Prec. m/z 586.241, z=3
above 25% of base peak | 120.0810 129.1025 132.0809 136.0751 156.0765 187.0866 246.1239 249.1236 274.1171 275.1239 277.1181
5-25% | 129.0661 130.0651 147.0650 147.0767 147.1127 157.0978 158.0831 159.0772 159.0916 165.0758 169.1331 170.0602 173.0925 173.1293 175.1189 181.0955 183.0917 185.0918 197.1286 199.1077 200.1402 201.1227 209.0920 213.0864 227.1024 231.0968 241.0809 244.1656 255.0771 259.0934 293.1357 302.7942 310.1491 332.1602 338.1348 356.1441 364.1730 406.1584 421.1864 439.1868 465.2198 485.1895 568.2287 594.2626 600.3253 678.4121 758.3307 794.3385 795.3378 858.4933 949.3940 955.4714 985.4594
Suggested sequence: SWFEEEPEEETAHH (confident, 99%)
Formula: C77H101N19O29; Share of listed intensity explained: 41%; Bond coverage: 8 of 13; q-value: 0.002; Observed mass: 1755.701 Da; Order not shown by the fragments: S1-W2, P7-E9
Peak assignments:
156.08: y1
293.14: y2
364.17: y3
465.22: y4
594.26: y5
949.39: y8
274.12: b2
421.19: b3
275.12: y2-H2O
246.12: a2
310.15: int. TAH
338.13: int. EEP-H2O
356.14: int. EEP
406.16: int. FEE
485.19: int. EEEP
120.08: imm(F)
159.09: imm(W)

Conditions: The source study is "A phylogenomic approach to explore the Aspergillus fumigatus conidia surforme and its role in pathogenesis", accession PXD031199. Experimental condition: material: conidial surface peptides (trypsin shaving); medium: potato dextrose agar. The digestion used trypsin. Tandem mass spectra were obtained on Q Exactive HF.